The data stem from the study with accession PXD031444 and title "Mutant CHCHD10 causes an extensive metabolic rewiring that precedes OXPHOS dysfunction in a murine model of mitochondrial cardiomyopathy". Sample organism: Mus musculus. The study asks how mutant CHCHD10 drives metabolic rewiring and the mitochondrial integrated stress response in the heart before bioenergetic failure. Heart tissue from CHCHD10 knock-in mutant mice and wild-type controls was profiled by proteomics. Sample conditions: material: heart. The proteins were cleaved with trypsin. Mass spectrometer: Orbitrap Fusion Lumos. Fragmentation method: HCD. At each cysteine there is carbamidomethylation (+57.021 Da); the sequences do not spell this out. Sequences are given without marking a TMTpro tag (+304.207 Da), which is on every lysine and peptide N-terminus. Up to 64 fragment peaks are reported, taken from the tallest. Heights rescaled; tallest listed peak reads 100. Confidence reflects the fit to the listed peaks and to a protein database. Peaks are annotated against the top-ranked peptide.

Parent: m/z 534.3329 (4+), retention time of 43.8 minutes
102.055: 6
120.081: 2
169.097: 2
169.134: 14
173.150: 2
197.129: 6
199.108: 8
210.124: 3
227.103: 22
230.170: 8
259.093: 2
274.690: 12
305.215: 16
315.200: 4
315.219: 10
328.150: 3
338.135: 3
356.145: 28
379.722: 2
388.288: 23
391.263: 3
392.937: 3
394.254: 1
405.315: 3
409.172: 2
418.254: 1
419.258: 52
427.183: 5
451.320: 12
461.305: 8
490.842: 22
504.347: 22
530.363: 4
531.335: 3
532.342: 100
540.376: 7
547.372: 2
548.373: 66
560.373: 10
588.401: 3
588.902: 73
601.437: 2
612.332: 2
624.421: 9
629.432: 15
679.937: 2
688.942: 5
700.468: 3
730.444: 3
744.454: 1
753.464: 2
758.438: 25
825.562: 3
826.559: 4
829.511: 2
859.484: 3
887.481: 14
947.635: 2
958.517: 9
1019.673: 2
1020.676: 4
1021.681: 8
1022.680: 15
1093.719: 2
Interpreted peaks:
ion	m/z
y1	451.320
y2	548.373
y2++	274.690
y3++	490.842
y4++	540.376
y5++	588.902
y5+++	392.937
y6++	624.421
y7++	688.942
y8++	753.464
b1	419.258
b2	532.342
b4	758.438
b5	887.481
b6	958.517
y2-H2O	530.363
y7-H2O++	679.937
y8-H2O++	744.454
a1	391.263
a2	504.347
a4	730.444
a5	859.484
internal AP	169.097
internal PV-CO	169.134
internal PV	197.129
internal PE-CO	199.108
internal PE	227.103
internal EE	259.093
internal PEE-H2O	338.135
internal PEE	356.145
internal PEEA	427.183
internal PVK	629.432
internal APVK	700.468
immonium E	102.055
cleaved tag	305.215
Possible identities:
1. NIPEEAPVKPK, 99%
Modified residues: only the fixed ones
Precursor error: +2.1 ppm
Explained intensity: 81%
Bonds covered: 10 of 10
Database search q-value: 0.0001
Source protein: NAD(P) transhydrogenase, mitochondrial (Nnt, Q61941)
Taxon: Mus musculus